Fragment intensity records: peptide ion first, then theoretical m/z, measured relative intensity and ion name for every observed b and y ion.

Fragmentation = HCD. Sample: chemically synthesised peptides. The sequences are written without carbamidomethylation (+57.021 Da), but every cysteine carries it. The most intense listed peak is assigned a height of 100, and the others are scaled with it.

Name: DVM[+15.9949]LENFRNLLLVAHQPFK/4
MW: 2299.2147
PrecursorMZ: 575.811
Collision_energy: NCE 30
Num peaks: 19
147.113 66 y1
215.103 94 b2
328.679 10 y5^2+
362.138 75 b3
364.198 13 y6^2+
391.234 68 y3
413.732 17 y7^2+
470.274 11 y8^2+
475.222 12 b4
609.341 41 y15^3+
647.035 66 y16^3+
656.352 71 y5
696.047 58 y17^3+
727.389 99 y6
826.457 100 y7
848.986 36 y14^2+
913.507 50 y15^2+
939.541 73 y8
1052.625 13 y9

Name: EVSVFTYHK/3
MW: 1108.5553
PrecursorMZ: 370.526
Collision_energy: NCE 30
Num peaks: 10
147.113 19 y1
274.645 3 y4^2+
284.172 51 y2
348.179 34 y5^2+
397.713 8 y6^2+
441.229 4 y7^2+
447.235 32 y3
548.283 53 y4
695.351 100 y5
881.452 3 y7

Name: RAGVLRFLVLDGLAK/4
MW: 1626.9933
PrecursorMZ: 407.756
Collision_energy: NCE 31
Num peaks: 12
147.113 27 y1
218.150 23 y2
285.167 3 b3
327.214 19 b6^2+
377.901 3 y10^3+
388.255 22 y4
400.748 36 b7^2+
457.290 86 b8^2+
503.282 40 y5
506.824 100 b9^2+
563.366 9 b10^2+
616.366 18 y6

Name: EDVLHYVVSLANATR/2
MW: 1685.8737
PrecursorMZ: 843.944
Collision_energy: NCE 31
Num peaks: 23
175.119 28 y1
245.077 28 b2
276.167 2 y2
344.145 45 b3
457.229 8 b4
461.247 6 y4
532.284 17 y5
594.288 49 b5
615.833 82 y11^2+
645.368 9 y6
672.375 13 y12^2+
721.909 10 y13^2+
732.400 40 y7
757.352 36 b6
831.468 60 y8
856.420 16 b7
930.537 90 y9
955.488 11 b8
1042.520 3 b9
1093.600 100 y10
1226.642 2 b11
1230.659 35 y11
1343.743 5 y12